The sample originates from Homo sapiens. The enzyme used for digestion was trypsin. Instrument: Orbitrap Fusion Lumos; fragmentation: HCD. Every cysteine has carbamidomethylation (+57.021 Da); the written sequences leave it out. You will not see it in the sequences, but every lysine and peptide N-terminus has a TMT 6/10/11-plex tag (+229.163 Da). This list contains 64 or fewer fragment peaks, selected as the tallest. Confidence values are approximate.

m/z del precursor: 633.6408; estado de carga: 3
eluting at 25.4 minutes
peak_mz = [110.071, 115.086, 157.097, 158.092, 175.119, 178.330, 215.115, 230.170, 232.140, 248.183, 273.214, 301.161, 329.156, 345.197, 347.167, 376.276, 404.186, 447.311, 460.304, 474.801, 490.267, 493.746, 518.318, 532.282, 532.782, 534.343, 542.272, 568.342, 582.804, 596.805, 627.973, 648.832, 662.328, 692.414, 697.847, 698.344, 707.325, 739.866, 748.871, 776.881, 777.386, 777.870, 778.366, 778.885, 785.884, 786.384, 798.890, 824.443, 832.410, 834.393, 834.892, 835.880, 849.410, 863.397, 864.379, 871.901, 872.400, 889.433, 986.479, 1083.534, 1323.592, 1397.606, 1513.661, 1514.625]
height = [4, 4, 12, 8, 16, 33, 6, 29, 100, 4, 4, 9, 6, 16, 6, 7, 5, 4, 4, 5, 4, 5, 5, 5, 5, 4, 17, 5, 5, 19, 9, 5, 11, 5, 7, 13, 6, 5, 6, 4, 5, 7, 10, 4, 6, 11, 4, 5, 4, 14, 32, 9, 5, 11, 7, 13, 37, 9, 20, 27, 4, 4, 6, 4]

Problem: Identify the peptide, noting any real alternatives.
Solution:
#1 DSCGKGEMATGN[Deamidated]GR [very strong]

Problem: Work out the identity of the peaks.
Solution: {"y_1-NH3": 158.092, "y_1": 175.119, "y_2-NH3": 215.115, "intact tag": 230.170, "y_2": 232.140, "y_3-H2O": 329.156, "b_1": 345.197, "y_3": 347.167, "y_4": 404.186, "b_6^2+": 532.282, "b_6^2+ isotope": 532.782, "b_7^2+": 596.805, "precursor-NH3^3+": 627.973, "b_8^2+": 662.328, "b_9^2+": 697.847, "y_7": 707.325, "b_10-NH3^2+": 739.866, "b_11^2+": 776.881, "b_11^2+ isotope": 777.386, "y_13^2+": 777.870, "y_13^2+ isotope": 778.366, "b_12^2+": 834.393}

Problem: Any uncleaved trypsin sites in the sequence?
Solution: Yes, 1; the enzyme did not cut after K5.

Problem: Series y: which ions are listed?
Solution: y1, y2, y3, y4, y7 and y13.

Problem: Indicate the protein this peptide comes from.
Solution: Prefoldin subunit 3 (VBP1, P61758), residues 6 to 19.

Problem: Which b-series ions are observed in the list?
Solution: b1, b6, b7, b8, b9, b11 and b12.